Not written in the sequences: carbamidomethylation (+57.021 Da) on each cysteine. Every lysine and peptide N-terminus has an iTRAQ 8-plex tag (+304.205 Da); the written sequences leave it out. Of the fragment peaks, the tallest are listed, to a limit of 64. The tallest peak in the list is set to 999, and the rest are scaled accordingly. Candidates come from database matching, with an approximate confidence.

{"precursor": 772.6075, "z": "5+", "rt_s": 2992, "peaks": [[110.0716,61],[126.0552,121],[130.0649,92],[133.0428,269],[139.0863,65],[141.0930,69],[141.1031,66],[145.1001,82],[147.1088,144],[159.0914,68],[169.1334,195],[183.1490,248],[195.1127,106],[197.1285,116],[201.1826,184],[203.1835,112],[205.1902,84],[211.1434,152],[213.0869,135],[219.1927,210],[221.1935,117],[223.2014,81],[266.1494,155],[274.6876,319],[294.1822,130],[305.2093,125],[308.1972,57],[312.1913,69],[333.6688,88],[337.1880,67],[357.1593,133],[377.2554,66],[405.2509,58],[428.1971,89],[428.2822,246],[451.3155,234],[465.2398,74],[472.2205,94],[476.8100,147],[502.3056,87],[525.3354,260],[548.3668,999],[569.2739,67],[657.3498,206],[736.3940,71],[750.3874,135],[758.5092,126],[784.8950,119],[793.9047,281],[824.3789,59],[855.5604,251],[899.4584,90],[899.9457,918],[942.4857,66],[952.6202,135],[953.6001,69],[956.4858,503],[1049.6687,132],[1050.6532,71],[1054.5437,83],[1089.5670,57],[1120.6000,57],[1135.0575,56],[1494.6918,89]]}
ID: CTEEGKWSPDIPVCAPITCPPPPIPK, near certain
Mods: only the fixed ones
Backbone bonds with an ion: 14 of 25
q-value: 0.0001
From protein: Beta-2-glycoprotein 1 (APOH, A0A452FXZ3)
Protein positions: 124-149
Protein's organism: Capra hircus
Order not fixed by the main ion series: T2-E4, G5-K6, P9-D10, P12-V13, C14-C19, P23-I24
Peak identities:
451.3155	y1
548.3668	y2
274.6876	y2²⁺
758.5092	y4
855.5604	y5
428.2822	y5²⁺
952.6202	y6
476.8100	y6²⁺
1049.6687	y7
525.3354	y7²⁺
465.2398	b1
824.3789	b4
657.3498	b6²⁺
750.3874	b7²⁺
793.9047	b8²⁺
899.9457	b10²⁺
956.4858	b11²⁺
1054.5437	b13²⁺
784.8950	b8-H2O²⁺
169.1334	internal-PV-CO
183.1490	internal-IP-CO
195.1127	internal-PP
197.1285	internal-PV
211.1434	internal-IP
213.0869	internal-PD
294.1822	internal-PIT-H2O
308.1972	internal-PPI
312.1913	internal-PIT
357.1593	internal-PVC
405.2509	internal-PPPI
428.1971	internal-PVCA
472.2205	internal-PITC
569.2739	internal-PITCP
133.0428	C(cam) immonium
159.0914	W immonium
305.2093	cleaved tag

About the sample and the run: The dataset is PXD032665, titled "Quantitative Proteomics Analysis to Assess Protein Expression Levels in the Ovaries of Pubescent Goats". The sample is from Capra hircus. Conditions of this sample: strain: Anhui white goat; material: ovary; itraq mix: prepubertal and pubertal ovaries. Enzyme: trypsin. Source instrument: Q Exactive HF.